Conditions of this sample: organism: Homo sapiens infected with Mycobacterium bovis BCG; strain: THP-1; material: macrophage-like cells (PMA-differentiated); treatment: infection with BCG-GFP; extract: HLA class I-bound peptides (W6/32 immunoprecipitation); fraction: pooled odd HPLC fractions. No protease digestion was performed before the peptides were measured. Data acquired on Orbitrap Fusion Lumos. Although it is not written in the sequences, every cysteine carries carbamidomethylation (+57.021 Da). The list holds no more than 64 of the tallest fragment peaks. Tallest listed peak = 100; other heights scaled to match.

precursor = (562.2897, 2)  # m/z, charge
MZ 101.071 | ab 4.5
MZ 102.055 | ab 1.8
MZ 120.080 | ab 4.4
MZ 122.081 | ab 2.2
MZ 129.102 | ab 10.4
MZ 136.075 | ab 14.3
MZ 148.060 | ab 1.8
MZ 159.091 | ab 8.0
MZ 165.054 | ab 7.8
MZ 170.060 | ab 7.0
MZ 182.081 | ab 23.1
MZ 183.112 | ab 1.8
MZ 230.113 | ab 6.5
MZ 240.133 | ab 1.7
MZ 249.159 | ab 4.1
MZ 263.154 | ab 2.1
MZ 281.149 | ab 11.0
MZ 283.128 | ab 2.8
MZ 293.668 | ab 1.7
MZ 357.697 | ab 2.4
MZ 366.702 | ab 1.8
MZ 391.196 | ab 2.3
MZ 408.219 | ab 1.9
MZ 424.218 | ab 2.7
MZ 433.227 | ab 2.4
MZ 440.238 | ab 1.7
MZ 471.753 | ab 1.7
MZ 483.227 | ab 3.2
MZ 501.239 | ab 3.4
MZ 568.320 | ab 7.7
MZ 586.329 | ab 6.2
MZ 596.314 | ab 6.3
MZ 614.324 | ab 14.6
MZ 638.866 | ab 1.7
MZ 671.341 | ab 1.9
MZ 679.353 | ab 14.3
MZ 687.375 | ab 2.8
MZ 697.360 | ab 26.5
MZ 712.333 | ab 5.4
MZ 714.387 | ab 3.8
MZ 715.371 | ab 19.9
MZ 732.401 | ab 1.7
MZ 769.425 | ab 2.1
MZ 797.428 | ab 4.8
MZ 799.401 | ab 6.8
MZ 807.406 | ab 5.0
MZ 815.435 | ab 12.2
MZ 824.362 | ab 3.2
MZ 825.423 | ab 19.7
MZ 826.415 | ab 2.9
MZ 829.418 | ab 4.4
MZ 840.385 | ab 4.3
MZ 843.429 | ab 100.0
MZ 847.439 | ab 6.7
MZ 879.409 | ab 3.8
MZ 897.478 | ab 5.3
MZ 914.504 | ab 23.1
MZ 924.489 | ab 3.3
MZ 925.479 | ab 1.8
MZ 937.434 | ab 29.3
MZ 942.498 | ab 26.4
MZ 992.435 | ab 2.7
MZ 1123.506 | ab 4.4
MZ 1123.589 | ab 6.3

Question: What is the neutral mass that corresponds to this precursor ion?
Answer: By the relation M = (m/z − 1.00728) × 2, M is 1122.565 Da.

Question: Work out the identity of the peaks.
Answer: 182.081 = y1 +Y; 281.149 = y2 +V; 501.239 = b4; 614.324 = b5 +I; 715.371 = b6 +T; 843.429 = b7 +Q; 942.498 = b8 +V; 471.753 = b8++; 391.196 = y3-H2O; 483.227 = b4-H2O; 596.314 = b5-H2O; 697.360 = b6-H2O; 825.423 = b7-H2O; 924.489 = b8-H2O; 925.479 = b8-NH3; 102.055 = a1; 586.329 = a5; 687.375 = a6; 815.435 = a7; 914.504 = a8; 230.113 = TQ internal; 101.071 = imm. Q; 136.075 = imm. Y

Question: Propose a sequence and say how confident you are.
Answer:
1. ESRQITQVY: 0.99

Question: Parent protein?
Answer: Serine/threonine-protein phosphatase 6 catalytic subunit (PPP6C, O00743, Homo sapiens), residues 115 to 123 (shared; other genes: 3).

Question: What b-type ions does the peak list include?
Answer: b4, b5, b6, b7 and b8.

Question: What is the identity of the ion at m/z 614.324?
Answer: The signal at m/z 614.324 corresponds to b5, namely the first 5 residues (ESRQI), charge 1+.